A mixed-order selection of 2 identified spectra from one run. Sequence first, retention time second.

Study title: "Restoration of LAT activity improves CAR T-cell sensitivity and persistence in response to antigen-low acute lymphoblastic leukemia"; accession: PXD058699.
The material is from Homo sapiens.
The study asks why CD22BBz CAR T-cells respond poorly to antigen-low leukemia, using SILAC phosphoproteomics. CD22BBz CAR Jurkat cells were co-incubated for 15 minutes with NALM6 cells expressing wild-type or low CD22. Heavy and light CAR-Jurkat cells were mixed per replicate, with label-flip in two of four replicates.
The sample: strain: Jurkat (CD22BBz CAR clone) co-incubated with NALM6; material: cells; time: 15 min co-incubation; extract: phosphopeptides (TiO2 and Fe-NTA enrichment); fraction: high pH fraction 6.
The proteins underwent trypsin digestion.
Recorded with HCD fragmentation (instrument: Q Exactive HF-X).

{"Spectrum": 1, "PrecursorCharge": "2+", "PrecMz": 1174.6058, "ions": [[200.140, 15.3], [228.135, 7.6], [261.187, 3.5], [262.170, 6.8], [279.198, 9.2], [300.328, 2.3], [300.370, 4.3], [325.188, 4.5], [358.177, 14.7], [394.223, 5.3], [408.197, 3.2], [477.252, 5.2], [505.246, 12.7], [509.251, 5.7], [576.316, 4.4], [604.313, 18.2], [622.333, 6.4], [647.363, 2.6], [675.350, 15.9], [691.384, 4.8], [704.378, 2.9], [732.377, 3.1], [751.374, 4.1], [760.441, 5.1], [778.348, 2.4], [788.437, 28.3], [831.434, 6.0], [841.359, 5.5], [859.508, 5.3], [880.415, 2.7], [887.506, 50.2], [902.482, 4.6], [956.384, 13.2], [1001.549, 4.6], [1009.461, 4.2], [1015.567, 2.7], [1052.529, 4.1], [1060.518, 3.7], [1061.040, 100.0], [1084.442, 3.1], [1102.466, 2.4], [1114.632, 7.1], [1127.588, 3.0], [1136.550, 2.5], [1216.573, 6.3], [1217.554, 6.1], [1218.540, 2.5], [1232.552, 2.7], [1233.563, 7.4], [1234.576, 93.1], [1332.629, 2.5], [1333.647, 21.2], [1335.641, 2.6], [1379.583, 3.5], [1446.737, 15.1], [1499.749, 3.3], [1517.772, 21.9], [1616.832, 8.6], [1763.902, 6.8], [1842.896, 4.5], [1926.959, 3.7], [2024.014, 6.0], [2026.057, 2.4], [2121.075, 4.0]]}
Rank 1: NIPPYFVALVPQEEELDDQK[Label:2H(4)]
ID confidence: 0.99
Fragment assignments:
200.140  a2
228.135  b2
261.187  y2-H2O
262.170  y2-NH3
279.198  y2
325.188  b3
358.177  internal-PPY
394.223  y3
505.246  internal-PPYF
509.251  y4
604.313  internal-PPYFV
622.333  y5
675.350  internal-PPYFVA
691.384  internal-PYFVAL
704.378  a6
732.377  b6
751.374  y6
831.434  b7
880.415  y7
902.482  b8
1009.461  y8
1015.567  b9
1052.529  y18-NH3(2+)
1061.040  y18(2+)
1114.632  b10
1216.573  y10-H2O
1217.554  y10-NH3
1234.576  y10
1333.647  y11
1446.737  y12
1499.749  y13-H2O
1517.772  y13
1616.832  y14
1763.902  y15
1926.959  y16
2024.014  y17
2121.075  y18
RT: 116.4 min

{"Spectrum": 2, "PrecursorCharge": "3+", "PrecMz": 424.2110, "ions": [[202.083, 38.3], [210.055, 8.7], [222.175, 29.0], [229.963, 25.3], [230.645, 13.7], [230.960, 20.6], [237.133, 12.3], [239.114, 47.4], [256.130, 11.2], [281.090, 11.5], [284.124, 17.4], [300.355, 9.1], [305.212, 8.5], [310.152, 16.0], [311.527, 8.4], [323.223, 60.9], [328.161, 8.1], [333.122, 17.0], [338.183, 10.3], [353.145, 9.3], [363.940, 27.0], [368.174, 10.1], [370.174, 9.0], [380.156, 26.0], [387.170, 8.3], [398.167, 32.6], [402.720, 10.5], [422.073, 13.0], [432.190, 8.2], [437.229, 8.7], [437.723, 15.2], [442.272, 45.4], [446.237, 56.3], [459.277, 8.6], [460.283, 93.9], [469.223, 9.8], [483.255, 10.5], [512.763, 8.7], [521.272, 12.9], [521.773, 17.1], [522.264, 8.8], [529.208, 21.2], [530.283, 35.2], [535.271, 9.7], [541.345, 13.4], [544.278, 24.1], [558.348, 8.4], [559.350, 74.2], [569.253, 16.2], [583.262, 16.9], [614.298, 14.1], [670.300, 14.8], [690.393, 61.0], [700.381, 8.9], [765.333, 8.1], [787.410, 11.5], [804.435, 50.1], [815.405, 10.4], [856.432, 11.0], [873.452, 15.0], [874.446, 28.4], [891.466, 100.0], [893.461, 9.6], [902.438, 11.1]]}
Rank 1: LS[Phospho]VSNMVHTAK[Label:2H(4)]
ID confidence: 0.99
Fragment assignments:
202.083  internal-SN
222.175  y2
230.645  y4(2+)
237.133  internal-VH
239.114  internal-HT
281.090  b2
305.212  y3-H2O
310.152  internal-HTA
323.223  y3
333.122  internal-SNM
338.183  internal-VHT
368.174  internal-MVH
380.156  b3
402.720  y7(2+)
432.190  internal-VSNM
437.229  y8-H2O(2+)
437.723  y8-NH3(2+)
442.272  y4-H2O
446.237  y8(2+)
460.283  y4
469.223  internal-MVHT
483.255  b5-H3PO4
530.283  y10-H3PO4(2+)
541.345  y5-H2O
559.350  y5
614.298  b6-H3PO4
690.393  y6
787.410  y7-NH3
804.435  y7
873.452  y8-H2O
874.446  y8-NH3
891.466  y8
RT: 52.8 min